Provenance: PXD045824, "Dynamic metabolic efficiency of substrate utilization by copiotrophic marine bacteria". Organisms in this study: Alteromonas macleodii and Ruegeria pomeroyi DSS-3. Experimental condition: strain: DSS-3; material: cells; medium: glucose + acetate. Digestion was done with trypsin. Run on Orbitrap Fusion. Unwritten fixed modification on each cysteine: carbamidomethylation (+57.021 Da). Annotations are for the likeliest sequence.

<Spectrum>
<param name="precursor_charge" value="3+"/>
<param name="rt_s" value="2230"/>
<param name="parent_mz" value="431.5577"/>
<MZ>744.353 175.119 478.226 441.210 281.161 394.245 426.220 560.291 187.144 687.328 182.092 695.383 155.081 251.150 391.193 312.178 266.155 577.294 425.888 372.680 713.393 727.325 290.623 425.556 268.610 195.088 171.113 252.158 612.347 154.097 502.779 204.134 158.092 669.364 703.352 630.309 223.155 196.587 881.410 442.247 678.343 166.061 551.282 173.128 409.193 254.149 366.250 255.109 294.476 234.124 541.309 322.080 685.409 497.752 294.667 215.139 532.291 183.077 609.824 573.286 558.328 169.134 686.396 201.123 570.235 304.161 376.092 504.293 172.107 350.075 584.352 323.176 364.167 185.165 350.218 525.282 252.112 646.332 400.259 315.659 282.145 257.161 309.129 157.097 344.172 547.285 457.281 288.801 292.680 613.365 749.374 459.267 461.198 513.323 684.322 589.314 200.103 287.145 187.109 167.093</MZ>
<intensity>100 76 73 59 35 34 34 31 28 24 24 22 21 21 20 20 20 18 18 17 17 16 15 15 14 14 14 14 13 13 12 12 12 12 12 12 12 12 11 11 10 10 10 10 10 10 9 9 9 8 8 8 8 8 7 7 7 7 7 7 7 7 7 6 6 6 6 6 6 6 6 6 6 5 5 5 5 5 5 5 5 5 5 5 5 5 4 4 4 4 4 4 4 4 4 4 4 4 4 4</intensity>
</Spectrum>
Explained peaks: 175.119 = y1 +R | 312.178 = y2 +H | 426.220 = y3 +N | 573.286 = y4 +F | 287.145 = y4²⁺ | 630.309 = y5 +G | 315.659 = y5²⁺ | 687.328 = y6 +G | 344.172 = y6²⁺ | 744.353 = y7 +G | 372.680 = y7²⁺ | 881.410 = y8 +H | 441.210 = y8²⁺ | 497.752 = y9²⁺ +L | 547.285 = y10²⁺ +V | 200.103 = b2 +QA | 158.092 = y1-NH3 | 409.193 = y3-NH3 | 727.325 = y7-NH3 | 364.167 = y7-NH3²⁺ | 182.092 = b2-H2O | 183.077 = b2-NH3 | 281.161 = b3-H2O | 282.145 = b3-NH3 | 394.245 = b4-H2O | 532.291 = b5-NH3 | 266.155 = b5-H2O²⁺ | 589.314 = b6-NH3 | 294.667 = b6-H2O²⁺ | 646.332 = b7-NH3 | 323.176 = b7-H2O²⁺ | 703.352 = b8-NH3 | 172.107 = a2 | 425.556 = parent-H2O³⁺ | 167.093 = int HG-CO | 195.088 = int HG | 223.155 = int LH-CO | 251.150 = int LH | 309.129 = int HGGG | 350.218 = int VLH | 425.888 = parent-H2O³⁺ isotope
Top hit: QAVLHGGGFNHR (prob. 99%)
Modifications: none
Molecular formula: C56H85N21O15
Backbone bonds with an ion: 10 of 11
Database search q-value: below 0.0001
Precursor neutral mass: 1291.651 Da
Stretches of unproven order: Q1-A2
Probable co-eluting peptide: AVDRVATVSSER (3+, m/z 430.56): 171.113 = b2 | 304.161 = y2 | 391.193 = y3 | 478.226 = y4 | 541.309 = b5 | 577.294 = y5 | 612.347 = b6 | 678.343 = y6 | 713.393 = b7 | 749.374 = y7